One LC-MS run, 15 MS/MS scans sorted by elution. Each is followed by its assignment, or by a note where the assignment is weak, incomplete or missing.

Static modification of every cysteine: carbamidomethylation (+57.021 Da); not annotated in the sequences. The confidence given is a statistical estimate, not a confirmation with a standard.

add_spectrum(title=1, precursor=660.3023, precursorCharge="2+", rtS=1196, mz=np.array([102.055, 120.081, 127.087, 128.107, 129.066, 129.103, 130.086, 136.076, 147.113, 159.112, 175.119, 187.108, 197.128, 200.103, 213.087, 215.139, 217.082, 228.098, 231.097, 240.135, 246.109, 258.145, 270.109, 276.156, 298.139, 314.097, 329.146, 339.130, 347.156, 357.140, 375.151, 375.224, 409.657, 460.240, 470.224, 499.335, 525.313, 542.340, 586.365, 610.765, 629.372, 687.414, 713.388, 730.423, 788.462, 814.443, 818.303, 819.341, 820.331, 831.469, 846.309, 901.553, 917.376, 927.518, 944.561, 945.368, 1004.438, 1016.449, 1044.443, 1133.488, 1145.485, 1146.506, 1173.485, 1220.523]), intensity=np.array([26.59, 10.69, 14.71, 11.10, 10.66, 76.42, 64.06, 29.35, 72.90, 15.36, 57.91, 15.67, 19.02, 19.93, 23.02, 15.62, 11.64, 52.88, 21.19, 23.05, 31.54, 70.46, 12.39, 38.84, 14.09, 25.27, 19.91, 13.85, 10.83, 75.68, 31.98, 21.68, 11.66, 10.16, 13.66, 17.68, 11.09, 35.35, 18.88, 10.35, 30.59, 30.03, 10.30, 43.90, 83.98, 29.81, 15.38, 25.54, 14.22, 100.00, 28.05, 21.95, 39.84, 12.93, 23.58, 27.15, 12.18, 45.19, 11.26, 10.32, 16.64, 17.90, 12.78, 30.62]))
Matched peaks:
imm E	102.055
y1-18	129.103
y1-17	130.086
imm Y	136.076
y1	147.113
a2	159.112
b2	187.108
y2-18	258.145
y2	276.156
y3	375.224
y10^2	610.765
b7	846.309
a8	917.376
b8	945.368
a9	1016.449
b9	1044.443
y9	1133.488
a10	1145.485
b10	1173.485
y10	1220.523
Peptide matches:
#1 VSENCAYVVEK plus a sodium ion in place of a proton (+21.982 Da), site not determined: 90%
Protein's organism: Phaeodactylum tricornutum; Measured neutral mass: 1318.590 Da

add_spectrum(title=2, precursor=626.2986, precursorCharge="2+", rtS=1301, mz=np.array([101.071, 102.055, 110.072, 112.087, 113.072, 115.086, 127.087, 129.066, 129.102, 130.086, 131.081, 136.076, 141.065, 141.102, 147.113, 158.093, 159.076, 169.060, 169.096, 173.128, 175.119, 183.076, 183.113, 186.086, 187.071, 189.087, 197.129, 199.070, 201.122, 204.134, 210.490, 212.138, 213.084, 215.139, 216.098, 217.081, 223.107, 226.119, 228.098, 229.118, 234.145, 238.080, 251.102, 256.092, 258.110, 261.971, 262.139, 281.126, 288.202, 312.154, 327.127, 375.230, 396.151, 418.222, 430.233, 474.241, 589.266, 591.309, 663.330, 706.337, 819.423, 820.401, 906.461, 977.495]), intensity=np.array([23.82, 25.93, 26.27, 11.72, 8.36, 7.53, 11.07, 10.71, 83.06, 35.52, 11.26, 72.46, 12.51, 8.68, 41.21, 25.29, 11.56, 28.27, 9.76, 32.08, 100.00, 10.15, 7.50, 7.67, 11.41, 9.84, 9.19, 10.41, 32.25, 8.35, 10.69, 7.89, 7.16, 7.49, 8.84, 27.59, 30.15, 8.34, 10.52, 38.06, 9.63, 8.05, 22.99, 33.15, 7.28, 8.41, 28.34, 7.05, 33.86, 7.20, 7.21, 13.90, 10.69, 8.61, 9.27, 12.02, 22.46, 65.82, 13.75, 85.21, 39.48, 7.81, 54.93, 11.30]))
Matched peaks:
a1	102.055
imm R-17	112.087
y1-17	158.093
a2	159.076
b2-18	169.060
y1	175.119
b2	187.071
int(GSA)	216.098
b3-18	256.092
y2	288.202
b4-18	327.127
y3	375.230
y5	591.309
y6	706.337
y7	819.423
y8	906.461
y9	977.495
Peptide matches:
#1 EGSASLDSESLR with an M+1 precursor: 99%
Modifications: none; Explained intensity: 41%; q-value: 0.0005; Protein's organism: Phaeodactylum tricornutum; Measured neutral mass: 1250.583 Da (M+1 peak); Residues the ladder does not order: E1-G2, S8-E9

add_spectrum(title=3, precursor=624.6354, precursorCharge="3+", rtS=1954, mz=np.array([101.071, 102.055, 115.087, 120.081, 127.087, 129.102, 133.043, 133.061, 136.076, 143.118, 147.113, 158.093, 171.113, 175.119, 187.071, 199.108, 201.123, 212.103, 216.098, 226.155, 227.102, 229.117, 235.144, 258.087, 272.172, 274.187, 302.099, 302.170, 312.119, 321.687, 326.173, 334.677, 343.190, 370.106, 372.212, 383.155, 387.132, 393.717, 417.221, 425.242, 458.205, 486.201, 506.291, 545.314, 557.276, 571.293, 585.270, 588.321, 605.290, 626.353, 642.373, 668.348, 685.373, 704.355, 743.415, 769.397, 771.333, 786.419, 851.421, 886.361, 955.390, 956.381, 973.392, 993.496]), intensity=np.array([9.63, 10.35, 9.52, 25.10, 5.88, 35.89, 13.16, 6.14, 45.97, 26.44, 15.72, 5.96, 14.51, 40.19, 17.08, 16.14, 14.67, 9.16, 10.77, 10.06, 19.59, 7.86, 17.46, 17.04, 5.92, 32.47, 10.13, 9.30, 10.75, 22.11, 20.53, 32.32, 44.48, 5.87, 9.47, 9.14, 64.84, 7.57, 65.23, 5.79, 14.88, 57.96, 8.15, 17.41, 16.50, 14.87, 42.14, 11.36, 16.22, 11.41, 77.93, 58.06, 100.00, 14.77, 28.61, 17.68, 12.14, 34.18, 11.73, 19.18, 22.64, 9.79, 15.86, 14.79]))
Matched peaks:
imm Q	101.071
imm E	102.055
a1	133.043
y1-17	158.093
int(TP-28)	171.113
y1	175.119
int(GE)	187.071
int(TP)	199.108
int(SI)	201.123
int(PE)	227.102
int(EV)	229.117
b2	258.087
int(GED)	302.099
int(SIT)	302.170
int(PEV)	326.173
y6-17^2	334.677
y6^2	343.190
b3	387.132
y7^2	393.717
y4	417.221
int(PEVV)	425.242
a4	458.205
b4	486.201
a5	557.276
y5-17	571.293
b5	585.270
y5	588.321
y6-17	668.348
y6	685.373
y7-17	769.397
b7	771.333
y7	786.419
b8	886.361
b9-18	955.390
b9	973.392
Peptide matches:
#1 CPEVVGEDSITPK(carb)GGQR: 90%
Modifications: carbamylation on K13; Explained intensity: 63%; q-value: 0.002; Measured neutral mass: 1870.884 Da; Residues the ladder does not order: C1-P2, G6-E7, G14-Q16

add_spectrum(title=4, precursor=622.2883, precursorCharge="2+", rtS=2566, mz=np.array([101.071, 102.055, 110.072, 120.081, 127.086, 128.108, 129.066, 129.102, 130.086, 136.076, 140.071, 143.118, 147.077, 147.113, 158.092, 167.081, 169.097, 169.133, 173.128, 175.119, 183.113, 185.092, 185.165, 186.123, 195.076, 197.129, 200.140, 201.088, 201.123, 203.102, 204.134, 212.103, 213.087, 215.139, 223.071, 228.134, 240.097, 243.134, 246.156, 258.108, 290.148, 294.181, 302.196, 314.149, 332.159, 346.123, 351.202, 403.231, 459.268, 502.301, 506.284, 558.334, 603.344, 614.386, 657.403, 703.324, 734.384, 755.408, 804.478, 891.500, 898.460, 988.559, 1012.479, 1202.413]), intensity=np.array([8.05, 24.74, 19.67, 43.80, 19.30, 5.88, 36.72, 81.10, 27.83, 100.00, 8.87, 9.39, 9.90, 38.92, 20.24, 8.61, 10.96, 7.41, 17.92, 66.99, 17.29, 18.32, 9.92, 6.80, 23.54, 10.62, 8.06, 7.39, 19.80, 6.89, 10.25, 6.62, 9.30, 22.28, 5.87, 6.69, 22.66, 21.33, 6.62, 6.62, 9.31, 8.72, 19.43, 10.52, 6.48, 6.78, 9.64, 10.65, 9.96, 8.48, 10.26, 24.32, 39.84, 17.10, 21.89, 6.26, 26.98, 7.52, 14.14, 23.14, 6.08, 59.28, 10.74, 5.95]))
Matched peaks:
a1	102.055
imm Y	136.076
y1-17	158.092
y1	175.119
a2	203.102
b2-18	213.087
b3	346.123
y3	403.231
y4	502.301
y5	603.344
y6	734.384
y8	1012.479
Peptide matches:
#1 ETDYMTVVER with an M+1 precursor: 99%
Modifications: none; Explained intensity: 28%; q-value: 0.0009; Protein's organism: Phaeodactylum tricornutum; Measured neutral mass: 1242.562 Da (M+1 peak); Residues the ladder does not order: E1-T2, V8-E9

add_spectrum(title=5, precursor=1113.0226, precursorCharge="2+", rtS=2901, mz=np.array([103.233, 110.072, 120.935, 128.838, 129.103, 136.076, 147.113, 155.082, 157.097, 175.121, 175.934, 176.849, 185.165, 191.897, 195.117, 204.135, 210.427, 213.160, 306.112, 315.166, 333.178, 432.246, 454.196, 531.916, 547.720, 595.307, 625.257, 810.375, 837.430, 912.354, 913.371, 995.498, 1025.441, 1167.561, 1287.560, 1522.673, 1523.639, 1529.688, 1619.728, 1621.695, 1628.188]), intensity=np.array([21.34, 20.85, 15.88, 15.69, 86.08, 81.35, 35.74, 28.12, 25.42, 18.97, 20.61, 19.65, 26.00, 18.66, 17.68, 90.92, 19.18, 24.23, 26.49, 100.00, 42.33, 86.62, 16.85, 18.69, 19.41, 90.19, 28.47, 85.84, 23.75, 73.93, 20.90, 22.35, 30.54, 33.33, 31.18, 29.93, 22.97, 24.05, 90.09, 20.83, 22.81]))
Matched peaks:
y1-18	129.103
imm Y	136.076
y1	147.113
int(VG)	157.097
a2	185.165
y2	204.135
b2	213.160
int(GTM(ox))	306.112
y3-18	315.166
y3	333.178
y4	432.246
y5	595.307
y15^2	810.375
y7	837.430
y9	995.498
y11	1167.561
y14	1522.673
y15	1619.728
Peptide matches:
#1 LVGTM(ox)SPPEEGDSAEIYVEGK with an M+1 precursor: 99%
Modifications: oxidation on M5; Explained intensity: 65%; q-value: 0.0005; Protein's organism: Phaeodactylum tricornutum; Measured neutral mass: 2224.031 Da (M+1 peak); Residues the ladder does not order: L1-V2, G3-S6, P8-E10, G11-D12, S13-A14, E15-I16

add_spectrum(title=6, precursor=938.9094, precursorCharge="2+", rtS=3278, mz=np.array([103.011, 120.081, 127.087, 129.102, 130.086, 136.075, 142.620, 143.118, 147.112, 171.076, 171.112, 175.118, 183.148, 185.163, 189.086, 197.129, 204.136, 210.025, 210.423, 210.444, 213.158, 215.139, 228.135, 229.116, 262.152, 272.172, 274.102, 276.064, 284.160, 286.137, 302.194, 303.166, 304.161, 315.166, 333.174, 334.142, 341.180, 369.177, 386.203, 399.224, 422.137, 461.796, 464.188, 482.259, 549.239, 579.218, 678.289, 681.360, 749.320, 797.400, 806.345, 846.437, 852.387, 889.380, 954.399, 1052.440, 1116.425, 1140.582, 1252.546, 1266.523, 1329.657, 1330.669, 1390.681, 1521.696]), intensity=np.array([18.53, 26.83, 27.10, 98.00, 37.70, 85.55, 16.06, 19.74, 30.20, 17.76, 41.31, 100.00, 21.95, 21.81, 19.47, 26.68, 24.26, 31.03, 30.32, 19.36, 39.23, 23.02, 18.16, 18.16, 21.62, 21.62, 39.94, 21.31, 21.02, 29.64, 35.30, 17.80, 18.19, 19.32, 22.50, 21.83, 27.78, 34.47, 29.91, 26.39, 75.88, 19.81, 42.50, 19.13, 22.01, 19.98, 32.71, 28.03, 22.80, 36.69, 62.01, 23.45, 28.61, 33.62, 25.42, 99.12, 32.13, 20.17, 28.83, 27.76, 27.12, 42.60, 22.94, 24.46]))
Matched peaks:
imm Y	136.075
a2	143.118
b2	171.112
y1	175.118
int(GAV)	228.135
int(GLD)	286.137
y2	304.161
b4	399.224
y3	464.188
y4	579.218
y5	678.289
y6	749.320
y7	806.345
y8-64	889.380
y9-64	1052.440
y9	1116.425
Peptide matches:
#1 LGLDCTVYM(ox)GAVDCER with an M+2 precursor: 99%
Modifications: oxidation on M9; Explained intensity: 34%; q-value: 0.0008; Protein's organism: Phaeodactylum tricornutum; Measured neutral mass: 1875.804 Da (M+2 peak); Residues the ladder does not order: L1-G2, L3-D4, C5-V7, Y8-M9

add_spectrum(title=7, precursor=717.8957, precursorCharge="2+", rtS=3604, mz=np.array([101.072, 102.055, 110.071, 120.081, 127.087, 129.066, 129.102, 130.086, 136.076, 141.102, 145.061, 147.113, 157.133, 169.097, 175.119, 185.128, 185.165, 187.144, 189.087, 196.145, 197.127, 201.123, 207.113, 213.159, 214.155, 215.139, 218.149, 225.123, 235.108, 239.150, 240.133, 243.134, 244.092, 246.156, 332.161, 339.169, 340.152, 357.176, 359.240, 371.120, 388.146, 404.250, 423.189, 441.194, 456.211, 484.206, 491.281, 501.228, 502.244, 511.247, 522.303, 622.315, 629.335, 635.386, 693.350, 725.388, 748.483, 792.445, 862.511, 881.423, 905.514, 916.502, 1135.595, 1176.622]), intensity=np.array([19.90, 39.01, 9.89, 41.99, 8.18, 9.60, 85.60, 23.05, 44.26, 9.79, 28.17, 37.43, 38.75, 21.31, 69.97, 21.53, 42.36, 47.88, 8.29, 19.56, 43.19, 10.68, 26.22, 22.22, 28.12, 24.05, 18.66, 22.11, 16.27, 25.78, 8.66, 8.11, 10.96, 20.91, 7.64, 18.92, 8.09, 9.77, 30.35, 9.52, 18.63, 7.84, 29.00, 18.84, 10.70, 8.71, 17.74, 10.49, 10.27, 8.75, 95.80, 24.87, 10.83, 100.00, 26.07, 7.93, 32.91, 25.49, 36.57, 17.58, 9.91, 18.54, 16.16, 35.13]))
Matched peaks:
a1	101.072
y1-18	129.102
y1-17	130.086
y1	147.113
y2-17	201.123
a2	214.155
y2	218.149
b2-17	225.123
b3-18	339.169
b3-17	340.152
b3	357.176
y4	404.250
b4-17	441.194
y5	491.281
b5-18	511.247
b7-18	725.388
y8	792.445
Peptide matches:
#1 QLDTAITSISSVAK with an M+1 precursor: 99%
Modifications: none; Explained intensity: 23%; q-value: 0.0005; Protein's organism: Phaeodactylum tricornutum; Measured neutral mass: 1433.777 Da (M+1 peak); Residues the ladder does not order: Q1-D3, T4-I6, T7-I9, S11-V12

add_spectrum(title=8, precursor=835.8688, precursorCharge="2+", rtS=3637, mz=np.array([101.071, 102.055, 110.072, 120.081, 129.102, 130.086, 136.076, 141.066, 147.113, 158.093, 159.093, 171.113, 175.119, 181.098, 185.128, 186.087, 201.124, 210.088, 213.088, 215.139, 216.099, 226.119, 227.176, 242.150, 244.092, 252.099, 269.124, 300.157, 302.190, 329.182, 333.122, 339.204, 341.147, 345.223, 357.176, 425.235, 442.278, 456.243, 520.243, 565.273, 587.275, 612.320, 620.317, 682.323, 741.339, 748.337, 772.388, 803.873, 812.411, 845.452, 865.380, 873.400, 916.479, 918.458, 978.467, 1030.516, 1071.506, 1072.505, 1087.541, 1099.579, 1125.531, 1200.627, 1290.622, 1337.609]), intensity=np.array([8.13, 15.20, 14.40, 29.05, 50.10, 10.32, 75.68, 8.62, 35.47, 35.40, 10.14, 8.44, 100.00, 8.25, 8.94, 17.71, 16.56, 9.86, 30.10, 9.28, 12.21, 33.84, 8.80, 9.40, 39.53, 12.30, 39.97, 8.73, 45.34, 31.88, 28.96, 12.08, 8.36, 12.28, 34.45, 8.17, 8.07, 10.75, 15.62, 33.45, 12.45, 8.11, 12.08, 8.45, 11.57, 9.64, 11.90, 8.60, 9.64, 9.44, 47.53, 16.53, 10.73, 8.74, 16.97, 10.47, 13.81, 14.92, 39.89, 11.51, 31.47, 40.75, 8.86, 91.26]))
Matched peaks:
imm Q	101.071
imm F	120.081
a2	158.093
y1	175.119
b2	186.087
b3-64	269.124
b3	333.122
y4	565.273
y7	865.380
y8	978.467
y9	1125.531
y11	1337.609
Peptide matches:
#1 NAM(ox)PDFLGQDFQDR with an M+1 precursor: 99%
Modifications: oxidation on M3; Explained intensity: 35%; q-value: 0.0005; Protein's organism: Phaeodactylum tricornutum; Measured neutral mass: 1669.723 Da (M+1 peak); Residues the ladder does not order: N1-A2, P4-D5, G8-D10, F11-D13

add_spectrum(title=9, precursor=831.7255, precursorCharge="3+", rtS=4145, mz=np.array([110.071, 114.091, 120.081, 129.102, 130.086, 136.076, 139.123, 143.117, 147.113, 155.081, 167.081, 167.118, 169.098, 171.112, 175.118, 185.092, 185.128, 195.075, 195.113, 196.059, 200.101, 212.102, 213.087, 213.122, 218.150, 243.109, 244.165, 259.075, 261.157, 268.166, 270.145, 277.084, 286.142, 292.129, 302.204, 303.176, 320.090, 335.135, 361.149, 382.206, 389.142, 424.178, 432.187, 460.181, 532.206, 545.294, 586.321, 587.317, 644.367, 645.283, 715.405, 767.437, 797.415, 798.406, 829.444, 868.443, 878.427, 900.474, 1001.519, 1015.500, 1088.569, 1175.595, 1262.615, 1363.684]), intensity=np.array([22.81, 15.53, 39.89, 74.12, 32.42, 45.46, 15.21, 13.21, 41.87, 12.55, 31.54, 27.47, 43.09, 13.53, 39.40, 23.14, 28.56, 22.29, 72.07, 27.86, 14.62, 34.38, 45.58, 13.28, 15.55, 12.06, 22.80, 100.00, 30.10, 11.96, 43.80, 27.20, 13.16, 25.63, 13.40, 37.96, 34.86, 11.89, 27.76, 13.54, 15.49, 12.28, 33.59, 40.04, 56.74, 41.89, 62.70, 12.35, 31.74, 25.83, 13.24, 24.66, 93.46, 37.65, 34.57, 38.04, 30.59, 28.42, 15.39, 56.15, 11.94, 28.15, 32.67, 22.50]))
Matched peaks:
imm H	110.071
imm F	120.081
y1-18	129.102
y1-17	130.086
y1	147.113
b2-64	213.087
y2	218.150
b2-18	259.075
b2	277.084
y9	878.427
y10	1015.500
Peptide matches:
#1 EM(ox)VDSCGLDLVQLHGQEGFAAAK with an M+2 precursor: 60%
Measured neutral mass: 2492.155 Da (M+2 peak)

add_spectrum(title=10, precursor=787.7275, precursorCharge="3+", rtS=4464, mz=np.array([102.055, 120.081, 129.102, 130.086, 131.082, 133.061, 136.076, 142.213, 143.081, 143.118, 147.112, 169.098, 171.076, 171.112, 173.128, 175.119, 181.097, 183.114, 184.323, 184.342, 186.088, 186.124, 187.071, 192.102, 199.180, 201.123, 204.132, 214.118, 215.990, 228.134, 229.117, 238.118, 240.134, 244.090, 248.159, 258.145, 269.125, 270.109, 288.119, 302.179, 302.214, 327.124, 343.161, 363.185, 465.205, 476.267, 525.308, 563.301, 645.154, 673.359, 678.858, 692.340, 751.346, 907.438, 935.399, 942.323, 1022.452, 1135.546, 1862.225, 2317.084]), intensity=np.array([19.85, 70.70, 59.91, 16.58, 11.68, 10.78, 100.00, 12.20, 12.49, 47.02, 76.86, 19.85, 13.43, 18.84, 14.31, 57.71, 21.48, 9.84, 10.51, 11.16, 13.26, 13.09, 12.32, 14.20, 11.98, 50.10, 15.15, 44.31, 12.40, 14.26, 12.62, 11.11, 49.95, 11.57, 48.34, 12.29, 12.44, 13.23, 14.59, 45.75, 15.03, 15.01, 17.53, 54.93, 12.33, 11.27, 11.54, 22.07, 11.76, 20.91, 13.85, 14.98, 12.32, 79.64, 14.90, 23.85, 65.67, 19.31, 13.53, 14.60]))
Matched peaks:
imm E	102.055
y1-18	129.102
y1-17	130.086
y1	147.112
b3-18	240.134
y2	248.159
b3	258.145
int(GPN)	269.125
int(GTE-18)	270.109
int(GTE)	288.119
int(NVE)	343.161
y3	363.185
y4	476.267
y5	563.301
y6	692.340
y9	907.438
y10	1022.452
y11	1135.546
Peptide matches:
#1 GSISGPNGVNVELLDGGTESIDTK with an M+2 precursor: 80%
#2 GSISGPN(deam)GVNVELLDGGTESIDTK with an M+1 precursor: 5%
Protein's organism: Phaeodactylum tricornutum; Measured neutral mass: 2360.161 Da (M+2 peak)

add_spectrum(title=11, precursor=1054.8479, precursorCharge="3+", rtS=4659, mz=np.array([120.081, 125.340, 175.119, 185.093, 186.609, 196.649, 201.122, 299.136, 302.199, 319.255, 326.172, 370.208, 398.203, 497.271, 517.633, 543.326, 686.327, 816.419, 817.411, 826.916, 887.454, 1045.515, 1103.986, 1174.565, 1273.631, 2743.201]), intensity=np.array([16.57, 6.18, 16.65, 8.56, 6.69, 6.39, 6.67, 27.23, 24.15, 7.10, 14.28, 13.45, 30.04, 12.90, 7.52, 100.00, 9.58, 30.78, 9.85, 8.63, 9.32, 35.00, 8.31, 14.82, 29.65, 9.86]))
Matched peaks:
imm F	120.081
y1	175.119
int(PS)	185.093
int(PSGG)	299.136
int(DPI)	326.172
int(PSGGV)	398.203
int(PSGGVV)	497.271
y5	543.326
y8	816.419
y18-18^2	826.916
y9	887.454
y11	1045.515
y12	1174.565
y13	1273.631
Peptide matches:
#1 SGENNAIQSSSGIFVPSGGVVEGTAGTDPIASR with an M+1 precursor: 40%
#2 SGEN(deam)NAIQSSSGIFVPSGGVVEGTAGTDPIASR: 5%
#3 SGENN(deam)AIQSSSGIFVPSGGVVEGTAGTDPIASR: 5%
Measured neutral mass: 3161.522 Da (M+1 peak)

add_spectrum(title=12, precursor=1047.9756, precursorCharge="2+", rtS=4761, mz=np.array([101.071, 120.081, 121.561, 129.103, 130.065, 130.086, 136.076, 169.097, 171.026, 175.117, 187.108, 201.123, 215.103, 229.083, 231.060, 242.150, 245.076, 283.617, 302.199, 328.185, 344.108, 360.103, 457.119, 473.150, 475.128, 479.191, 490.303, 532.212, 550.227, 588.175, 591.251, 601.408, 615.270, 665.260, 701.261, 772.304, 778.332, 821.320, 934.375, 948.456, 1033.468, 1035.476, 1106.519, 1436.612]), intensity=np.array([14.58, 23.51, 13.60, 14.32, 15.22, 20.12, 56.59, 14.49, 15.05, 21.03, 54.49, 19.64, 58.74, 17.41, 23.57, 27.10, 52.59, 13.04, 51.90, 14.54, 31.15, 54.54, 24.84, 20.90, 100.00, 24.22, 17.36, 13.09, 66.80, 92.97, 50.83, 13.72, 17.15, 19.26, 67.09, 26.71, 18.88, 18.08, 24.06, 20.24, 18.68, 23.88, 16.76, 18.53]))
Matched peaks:
imm Q	101.071
y1-18	129.103
y1-17	130.086
a2	187.108
b2	215.103
b3	328.185
y4	479.191
y5-18	532.212
y5	550.227
y6	665.260
y7	778.332
y9	948.456
y10	1035.476
y11	1106.519
Peptide matches:
#1 DVIQSDGCLASGLLDAGCDK with an M+1 precursor: 85%
Modifications: only the fixed ones; Explained intensity: 28%; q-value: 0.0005; Protein's organism: Phaeodactylum tricornutum; Measured neutral mass: 2093.937 Da (M+1 peak); Residues the ladder does not order: D1-V2, Q4-L9, G12-L13, G17-K20

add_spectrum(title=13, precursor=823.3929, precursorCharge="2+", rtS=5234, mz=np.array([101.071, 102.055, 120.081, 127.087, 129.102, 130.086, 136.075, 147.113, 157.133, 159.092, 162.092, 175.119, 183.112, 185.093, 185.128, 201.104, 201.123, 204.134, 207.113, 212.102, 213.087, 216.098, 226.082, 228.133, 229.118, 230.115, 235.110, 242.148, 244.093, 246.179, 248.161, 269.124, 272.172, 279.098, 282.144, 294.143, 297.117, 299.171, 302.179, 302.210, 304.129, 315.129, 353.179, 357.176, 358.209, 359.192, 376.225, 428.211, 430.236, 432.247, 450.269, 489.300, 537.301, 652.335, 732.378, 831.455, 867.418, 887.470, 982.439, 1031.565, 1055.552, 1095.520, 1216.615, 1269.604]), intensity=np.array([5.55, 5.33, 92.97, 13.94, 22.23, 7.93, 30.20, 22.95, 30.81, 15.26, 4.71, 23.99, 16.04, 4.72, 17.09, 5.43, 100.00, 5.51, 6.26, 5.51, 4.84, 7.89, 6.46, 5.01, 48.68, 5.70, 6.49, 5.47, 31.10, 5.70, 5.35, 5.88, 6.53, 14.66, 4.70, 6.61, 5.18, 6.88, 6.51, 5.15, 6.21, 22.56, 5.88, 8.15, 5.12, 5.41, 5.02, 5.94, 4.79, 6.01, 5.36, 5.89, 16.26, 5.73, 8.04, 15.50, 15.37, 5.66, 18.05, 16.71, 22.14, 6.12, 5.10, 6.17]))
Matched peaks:
imm F	120.081
y1-18	129.102
y1-17	130.086
y1	147.113
a2	201.123
int(TN)	216.098
b2	229.118
y2	246.179
y3-17	376.225
y4	450.269
y5	537.301
y6	652.335
y8	867.418
y9	982.439
y10	1095.520
y12	1269.604
Peptide matches:
#1 DIFSSLDTNDSGFVK with an M+1 precursor: 99%
Modifications: none; Explained intensity: 45%; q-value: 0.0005; Protein's organism: Phaeodactylum tricornutum; Measured neutral mass: 1644.771 Da (M+1 peak); Residues the ladder does not order: D1-I2, T8-N9, G12-F13

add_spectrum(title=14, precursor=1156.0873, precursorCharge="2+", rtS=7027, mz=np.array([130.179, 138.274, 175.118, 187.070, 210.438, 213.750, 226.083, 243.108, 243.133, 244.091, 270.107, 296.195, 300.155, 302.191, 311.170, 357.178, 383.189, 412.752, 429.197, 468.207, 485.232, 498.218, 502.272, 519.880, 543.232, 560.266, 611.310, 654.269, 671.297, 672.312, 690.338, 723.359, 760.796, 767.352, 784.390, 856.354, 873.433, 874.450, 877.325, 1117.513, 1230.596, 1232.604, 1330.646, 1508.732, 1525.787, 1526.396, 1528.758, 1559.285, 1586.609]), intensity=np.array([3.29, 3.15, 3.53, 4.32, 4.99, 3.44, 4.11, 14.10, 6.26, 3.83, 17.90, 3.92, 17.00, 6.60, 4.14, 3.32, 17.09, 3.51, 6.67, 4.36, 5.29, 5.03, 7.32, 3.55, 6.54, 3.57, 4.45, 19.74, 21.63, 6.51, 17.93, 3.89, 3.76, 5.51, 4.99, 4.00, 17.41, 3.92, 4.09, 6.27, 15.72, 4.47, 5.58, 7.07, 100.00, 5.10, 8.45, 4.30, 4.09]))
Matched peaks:
y1	175.118
b2	187.070
int(EN-18)	226.083
int(NQ)	243.108
int(LE)	243.133
int(EN)	244.091
int(PVV)	296.195
b3	300.155
int(LEN)	357.178
b4	429.197
int(LENQ)	485.232
y4	502.272
b5	543.232
b6-17	654.269
b6	671.297
b7-17	767.352
b7	784.390
y7	873.433
y9	1117.513
y10	1230.596
y13-17	1508.732
y13	1525.787
Peptide matches:
#1 DALENQIPVVIEDEIENVNR with an M+2 precursor: 99%
Modifications: none; Explained intensity: 64%; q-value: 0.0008; Protein's organism: Phaeodactylum tricornutum; Measured neutral mass: 2310.160 Da (M+2 peak); Residues the ladder does not order: D1-A2, P8-V10, E12-D13, E14-E16, N17-N19

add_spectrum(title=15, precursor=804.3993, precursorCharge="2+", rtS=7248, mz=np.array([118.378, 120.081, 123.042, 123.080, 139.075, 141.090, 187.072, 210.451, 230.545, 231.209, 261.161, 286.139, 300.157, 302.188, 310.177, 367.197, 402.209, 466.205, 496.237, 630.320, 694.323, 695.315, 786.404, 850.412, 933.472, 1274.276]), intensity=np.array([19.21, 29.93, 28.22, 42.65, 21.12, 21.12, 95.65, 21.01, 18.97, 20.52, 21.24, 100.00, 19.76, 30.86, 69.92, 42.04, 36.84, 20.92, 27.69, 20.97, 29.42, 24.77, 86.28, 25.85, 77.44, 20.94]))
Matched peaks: -
Peptide matches: none found
Measured neutral mass: 1606.784 Da

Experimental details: Sample species: Phaeodactylum tricornutum. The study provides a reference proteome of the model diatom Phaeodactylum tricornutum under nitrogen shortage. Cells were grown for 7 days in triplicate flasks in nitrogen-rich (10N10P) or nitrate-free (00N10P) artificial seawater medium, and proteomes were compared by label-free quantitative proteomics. Experimental condition: strain: Pt1 CCMP2561; material: cells; time: 7 days. Proteolysis: trypsin. Instrument: Q Exactive HF (fragmentation by HCD).